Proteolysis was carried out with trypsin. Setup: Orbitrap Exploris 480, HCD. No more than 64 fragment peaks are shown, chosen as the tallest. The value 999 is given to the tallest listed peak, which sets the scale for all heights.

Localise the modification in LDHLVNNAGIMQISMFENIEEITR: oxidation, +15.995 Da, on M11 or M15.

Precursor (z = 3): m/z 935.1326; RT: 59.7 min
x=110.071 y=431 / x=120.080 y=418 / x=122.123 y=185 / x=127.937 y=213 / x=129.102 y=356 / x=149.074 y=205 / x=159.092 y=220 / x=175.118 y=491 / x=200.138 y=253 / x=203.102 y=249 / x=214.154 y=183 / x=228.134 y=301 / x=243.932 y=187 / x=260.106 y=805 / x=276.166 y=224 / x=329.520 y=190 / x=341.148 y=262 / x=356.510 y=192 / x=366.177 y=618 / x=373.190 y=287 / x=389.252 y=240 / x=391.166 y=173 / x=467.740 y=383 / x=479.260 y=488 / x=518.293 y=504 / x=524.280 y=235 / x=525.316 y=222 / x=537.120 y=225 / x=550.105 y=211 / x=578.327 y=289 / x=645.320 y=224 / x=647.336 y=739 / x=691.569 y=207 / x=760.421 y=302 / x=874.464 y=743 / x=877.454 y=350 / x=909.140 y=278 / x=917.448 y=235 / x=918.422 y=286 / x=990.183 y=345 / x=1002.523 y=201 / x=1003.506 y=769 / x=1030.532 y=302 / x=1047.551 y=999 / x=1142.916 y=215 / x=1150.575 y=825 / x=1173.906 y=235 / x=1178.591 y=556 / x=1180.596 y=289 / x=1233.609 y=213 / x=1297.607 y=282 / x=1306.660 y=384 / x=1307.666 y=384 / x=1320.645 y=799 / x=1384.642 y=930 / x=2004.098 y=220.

Modification site M15, peptide LDHLVNNAGIMQISM(+15.99)FENIEEITR. b11 at 1178.591, b12 at 1306.660 and y11 at 1384.642 can be explained by M15 but not by M11.

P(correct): 0.99
Annotation:
175.118: y1
276.166: y2
389.252: y3
518.293: y4
647.336: y5
760.421: y6
874.464: y7
1003.506: y8
1150.575: y9
1297.607: y10
1384.642: y11
366.177: b3
479.260: b4
578.327: b5
877.454: b8
467.740: b9^2+
1047.551: b10
524.280: b10^2+
1178.591: b11
1306.660: b12
1233.609: y10-CH4SO
1320.645: y11-CH4SO
917.448: b9-NH3
1030.532: b10-NH3
645.320: b12-NH3^2+
200.138: int(NI-CO)
228.134: int(NI)
260.106: int(MQ)
373.190: int(IMQ)
110.071: immonium H
120.080: immonium F
1307.666: b12 isotope